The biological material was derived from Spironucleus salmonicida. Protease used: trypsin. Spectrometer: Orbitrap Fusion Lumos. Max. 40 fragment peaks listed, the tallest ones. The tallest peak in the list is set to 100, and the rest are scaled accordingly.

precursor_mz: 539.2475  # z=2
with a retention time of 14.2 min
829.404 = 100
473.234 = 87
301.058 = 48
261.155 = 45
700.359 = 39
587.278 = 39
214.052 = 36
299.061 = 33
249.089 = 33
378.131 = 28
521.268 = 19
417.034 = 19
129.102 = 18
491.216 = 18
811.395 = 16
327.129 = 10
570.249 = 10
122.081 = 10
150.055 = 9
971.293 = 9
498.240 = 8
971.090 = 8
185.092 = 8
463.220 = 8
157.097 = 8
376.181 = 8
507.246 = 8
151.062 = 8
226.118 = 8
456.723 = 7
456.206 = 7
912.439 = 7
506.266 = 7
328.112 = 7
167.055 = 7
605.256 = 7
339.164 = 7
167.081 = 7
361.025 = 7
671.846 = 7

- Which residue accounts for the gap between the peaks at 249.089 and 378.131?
  The residue mass of glutamate (E) is 129.043, which matches the gap of 129.042.

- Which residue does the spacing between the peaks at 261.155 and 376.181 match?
  Observed 115.026, residue mass 115.027, matched to aspartate (D).

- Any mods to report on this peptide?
  Yes, the peptide has oxidation on M2.

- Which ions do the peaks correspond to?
  y1-H2O (129.10) | b2-CH4SO (185.09) | b2 (249.09) | y2 (261.16) | int. NPD (327.13) | y3 (376.18) | b3 (378.13) | y4-NH3 (456.21) | a4 (463.22) | y4 (473.23) | b4 (491.22) | precursor-CH4SO^2 (507.25) | y5-NH3 (570.25) | y5 (587.28) | b5 (605.26) | y6 (700.36) | y7-H2O (811.40) | y7 (829.40) | y8-CH4SO (912.44)

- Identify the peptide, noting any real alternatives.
  1) TM(+15.99)EINPDNK: 0.99